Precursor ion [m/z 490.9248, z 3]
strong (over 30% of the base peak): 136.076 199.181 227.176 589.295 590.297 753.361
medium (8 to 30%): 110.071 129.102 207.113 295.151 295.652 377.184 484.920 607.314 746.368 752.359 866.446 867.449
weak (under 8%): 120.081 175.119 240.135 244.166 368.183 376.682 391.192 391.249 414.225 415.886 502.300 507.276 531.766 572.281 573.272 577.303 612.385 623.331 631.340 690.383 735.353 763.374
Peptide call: EKAESVHLADFPK (0.90)
PTMs: none
Molecular formula: C66H103N17O21
Error: +0.8 ppm
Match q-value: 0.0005
Protein's organism: Cellulophaga lytica
Precursor neutral mass: 1469.753 Da
Residues the ladder does not order: E1-K2, A3-E4, S5-V6, A9-F11, P12-K13
Marked peaks:
244.166  y2 +PK
577.303  y5 +ADF
690.383  y6 +L
414.225  y7^2+ +H
507.276  y9^2+ +SV
607.314  y11^2+ +AE
391.192  b7^2+
129.102  y1-H2O
240.135  b2-H2O
763.374  b7-H2O
531.766  b10-H2O^2+
484.920  p-H2O^3+
110.071  imm. H
120.081  imm. F

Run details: Species in the dataset: Cellulophaga lytica and Pseudosulfitobacter pseudonitzschiae. Experimental condition: material: cells from agar colonies; medium: RMAR agar (1.2% agar). Digest: trypsin. The fragmentation method was HCD, and the measurements were made on Orbitrap Exploris 480.